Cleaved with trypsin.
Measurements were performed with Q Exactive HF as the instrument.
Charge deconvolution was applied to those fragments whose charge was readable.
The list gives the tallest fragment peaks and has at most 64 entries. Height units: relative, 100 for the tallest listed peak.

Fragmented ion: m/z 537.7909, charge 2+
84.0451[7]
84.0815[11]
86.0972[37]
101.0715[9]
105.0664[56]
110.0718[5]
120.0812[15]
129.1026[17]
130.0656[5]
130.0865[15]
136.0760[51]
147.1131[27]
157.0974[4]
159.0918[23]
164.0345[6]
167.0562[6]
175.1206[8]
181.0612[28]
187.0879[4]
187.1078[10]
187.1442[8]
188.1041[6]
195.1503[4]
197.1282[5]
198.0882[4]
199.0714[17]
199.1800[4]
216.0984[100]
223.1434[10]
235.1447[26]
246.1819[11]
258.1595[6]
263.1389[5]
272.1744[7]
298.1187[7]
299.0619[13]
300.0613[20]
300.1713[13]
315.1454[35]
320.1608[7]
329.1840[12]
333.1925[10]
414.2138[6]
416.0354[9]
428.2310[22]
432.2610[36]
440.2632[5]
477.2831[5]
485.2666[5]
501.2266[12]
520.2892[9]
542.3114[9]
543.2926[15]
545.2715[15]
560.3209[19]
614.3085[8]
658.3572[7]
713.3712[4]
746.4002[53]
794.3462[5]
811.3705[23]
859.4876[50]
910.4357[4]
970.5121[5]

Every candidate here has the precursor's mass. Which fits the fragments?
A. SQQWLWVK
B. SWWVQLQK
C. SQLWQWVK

The peptide is SQLWQWVK (C). Match counts for b and y ions: 5 for A, 1 for B and 8 for C.

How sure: very strong
Assignments: Q-NH3 immonium = 84.0451, K-NH3 immonium = 84.0815, L/I immonium = 86.0972, Q immonium = 101.0715, y1-H2O = 129.1026, y1-NH3 = 130.0865, y1 = 147.1131, W immonium = 159.0918, a2 = 188.1041, b2-H2O = 198.0882, b2-NH3 = 199.0714, b2 = 216.0984, y2 = 246.1819, int. LW-CO = 272.1744, int. LW = 300.1713, int. WQ = 315.1454, b3 = 329.1840, int. QWV = 414.2138, int. QLW = 428.2310, y3 = 432.2610, int. WQW = 501.2266, y4-H2O = 542.3114, y4-NH3 = 543.2926, y4 = 560.3209, int. LWQW = 614.3085, y5 = 746.4002, y6 = 859.4876, y7-NH3 = 970.5121